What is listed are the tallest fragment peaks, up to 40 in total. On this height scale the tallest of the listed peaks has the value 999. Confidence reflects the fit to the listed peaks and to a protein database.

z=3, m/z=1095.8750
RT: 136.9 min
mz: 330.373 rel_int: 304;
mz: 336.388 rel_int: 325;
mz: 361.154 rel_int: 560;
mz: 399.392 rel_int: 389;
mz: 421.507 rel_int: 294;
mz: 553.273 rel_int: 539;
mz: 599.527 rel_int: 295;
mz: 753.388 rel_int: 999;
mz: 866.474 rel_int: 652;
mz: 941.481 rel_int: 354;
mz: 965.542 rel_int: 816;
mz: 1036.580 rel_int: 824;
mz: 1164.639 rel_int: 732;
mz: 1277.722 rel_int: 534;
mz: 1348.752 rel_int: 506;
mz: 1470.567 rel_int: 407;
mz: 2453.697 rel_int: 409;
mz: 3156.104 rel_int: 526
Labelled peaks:
y5	553.27
y7	753.39
y8	866.47
y9	965.54
y10	1036.58
y11	1164.64
y12	1277.72
y13	1348.75
b3	361.15
First choice: MTQIMFETFSC(cam)PAMYVAIQAVLSLYASGR [0.60] or M(ox)TQIMFESFNMPAMYVAIQAVLSLYASGR [0.25]
More than one sequence is compatible with the scan.
Measured neutral mass: 3284.603 Da

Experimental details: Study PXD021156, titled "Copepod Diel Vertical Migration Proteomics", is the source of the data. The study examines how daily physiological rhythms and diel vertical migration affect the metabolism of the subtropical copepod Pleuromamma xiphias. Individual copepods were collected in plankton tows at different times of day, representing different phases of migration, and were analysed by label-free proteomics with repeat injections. Sample conditions: organism: Pleuromamma xiphias; material: whole body (single copepod); setting: open ocean, subtropical Atlantic, plankton tow. Enzymatic digestion was performed using trypsin. Spectra from Q Exactive, fragmentation method HCD.